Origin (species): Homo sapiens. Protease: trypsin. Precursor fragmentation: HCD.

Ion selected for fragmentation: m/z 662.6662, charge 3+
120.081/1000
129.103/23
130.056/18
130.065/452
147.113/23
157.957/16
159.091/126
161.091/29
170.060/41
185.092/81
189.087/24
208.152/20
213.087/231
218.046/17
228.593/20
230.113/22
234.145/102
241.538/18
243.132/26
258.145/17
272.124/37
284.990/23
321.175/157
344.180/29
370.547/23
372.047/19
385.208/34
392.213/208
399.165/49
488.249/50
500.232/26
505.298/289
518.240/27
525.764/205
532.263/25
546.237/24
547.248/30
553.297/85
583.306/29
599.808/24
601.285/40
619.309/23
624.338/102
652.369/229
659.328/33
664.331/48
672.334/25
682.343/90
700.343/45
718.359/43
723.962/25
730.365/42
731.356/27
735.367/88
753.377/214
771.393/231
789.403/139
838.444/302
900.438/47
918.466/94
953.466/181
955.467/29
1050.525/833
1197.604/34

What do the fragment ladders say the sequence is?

The precursor m/z of 662.6662 at charge 3+ translates to a neutral mass of 1984.977 Da.

For the y series, read from the C-terminus and start from water plus a proton (19.018):
y1 147.113: +128.095 = K
y2 234.145: +87.032 = S
y3 321.175: +87.030 = S
y4 392.213: +71.038 = A
y5 505.298: +113.085 = L/I
y6 652.369: +147.071 = F
y7 838.444: +186.075 = W
y8 953.466: +115.022 = D
y9 1050.525: +97.059 = P
y10 1197.604: +147.079 = F
The last y ion falls 788.38 short of MH+, which corresponds to residues left unassigned

b-ion series, N-terminus onward, starting at 1.007 (a proton):
b2 189.087: +188.080 = possibly G + M, or S + T (order not shown)
b(n) 532.263: +343.176 = residues left unassigned
b(n) 718.359: +186.096 = possibly W, or S + V (order not shown)
b(n) 789.403: +71.044 = A

Putting the steps together: [188.080][343.176][186.096]AFPDWFLASSK. This is not a full sequence. Mass does not tell L from I, so L stands for either.

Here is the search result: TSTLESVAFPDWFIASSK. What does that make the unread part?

188.080 Da is TS, whose residues add up to 188.080.
343.176 Da is TLE, whose residues add up to 343.174.
186.096 Da is SV, whose residues add up to 186.100.
Its calculated mass is 1984.978 Da, and the precursor gives 1984.977.

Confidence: secure, 99%
Fragment matches: y1+ +K = 147.113; y2+ +S = 234.145; y3+ +S = 321.175; y3++ = 161.091; y4+ +A = 392.213; y5+ +I = 505.298; y6+ +F = 652.369; y7+ +W = 838.444; y8+ +D = 953.466; y9+ +P = 1050.525; y9++ = 525.764; y10+ +F = 1197.604; b2+ +TS = 189.087; b5+ +TLE = 532.263; b7+ +SV = 718.359; b8+ +A = 789.403; y1-H2O+ = 129.103; b3-H2O+ = 272.124; b4-H2O+ = 385.208; b6-H2O+ = 601.285; b7-H2O+ = 700.343; b8-H2O+ = 771.393; b9-H2O+ = 918.466; internal-PD-CO = 185.092; internal-PD = 213.087; internal-LE = 243.132; internal-SVA = 258.145; internal-TLE = 344.180; internal-PDW = 399.165; internal-FPDW = 546.237; immonium F = 120.081; immonium W = 159.091